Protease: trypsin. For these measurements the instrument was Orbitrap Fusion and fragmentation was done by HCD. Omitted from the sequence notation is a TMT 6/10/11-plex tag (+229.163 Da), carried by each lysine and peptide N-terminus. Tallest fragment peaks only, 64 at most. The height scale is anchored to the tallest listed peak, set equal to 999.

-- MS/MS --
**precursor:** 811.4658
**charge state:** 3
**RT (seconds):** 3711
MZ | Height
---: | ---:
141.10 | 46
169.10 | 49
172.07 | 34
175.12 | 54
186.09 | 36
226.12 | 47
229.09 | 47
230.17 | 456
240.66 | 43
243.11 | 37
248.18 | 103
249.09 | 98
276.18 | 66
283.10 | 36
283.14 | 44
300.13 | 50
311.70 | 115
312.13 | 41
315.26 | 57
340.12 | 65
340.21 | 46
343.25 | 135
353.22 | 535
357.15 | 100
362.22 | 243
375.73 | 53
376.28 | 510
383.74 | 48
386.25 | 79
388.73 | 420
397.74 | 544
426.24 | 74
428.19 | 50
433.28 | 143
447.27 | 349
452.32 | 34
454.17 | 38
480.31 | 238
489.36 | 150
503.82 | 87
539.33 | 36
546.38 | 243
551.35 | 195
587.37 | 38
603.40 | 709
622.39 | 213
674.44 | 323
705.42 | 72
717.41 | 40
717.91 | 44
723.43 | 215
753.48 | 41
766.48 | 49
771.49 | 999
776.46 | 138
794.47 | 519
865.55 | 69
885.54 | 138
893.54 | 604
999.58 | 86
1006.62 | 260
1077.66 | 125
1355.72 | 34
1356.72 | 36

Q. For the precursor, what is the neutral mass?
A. It is 2431.376 Da, since (m/z − 1.00728) × 3 gives that value.

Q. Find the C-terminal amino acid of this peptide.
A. K = lysine.

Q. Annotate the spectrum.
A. y6+ (771.49), y4+ (603.40), b7+ (893.54), b6++ (397.74), b5-H2O++ (353.22), b6+ (794.47), y1+ (376.28), whole tag (230.17), b6-H2O++ (388.73), b7++ (447.27), y5+ (674.44), b8+ (1006.62), y3+ (546.38), b5++ (362.22), b2+ (480.31), b5+ (723.43), b4+ (622.39), b3+ (551.35), y2+ (489.36), y7+ (885.54), b6-H2O+ (776.46), b1+ (343.25), b9+ (1077.66), b4++ (311.70), GNAN internal (357.15), b8++ (503.82), y8+ (999.58), y6++ (386.25), b5-H2O+ (705.42), a7+ (865.55), b3++ (276.18), a1+ (315.26), NAN internal (300.13), a6+ (766.48), PA internal (169.10), PAG internal (226.12), NN internal (229.09), PA-CO internal (141.10), b14++ iso1 (717.91), NPA internal (283.14), b2++ (240.66), b14++ (717.41), GNA internal (243.11), b9++ (539.33), NA internal (186.09), y13+ iso1 (1356.72), y13+ (1355.72), a2+ (452.32), GN internal (172.07)

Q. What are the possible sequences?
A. LHAATAVIAGGGNANNPAGGLK
Reliability: 0.99
Lower-ranked matches: nothing close

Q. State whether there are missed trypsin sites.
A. None present.

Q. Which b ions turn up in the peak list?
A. b1, b2, b3, b4, b5, b6, b7, b8, b9 and b14.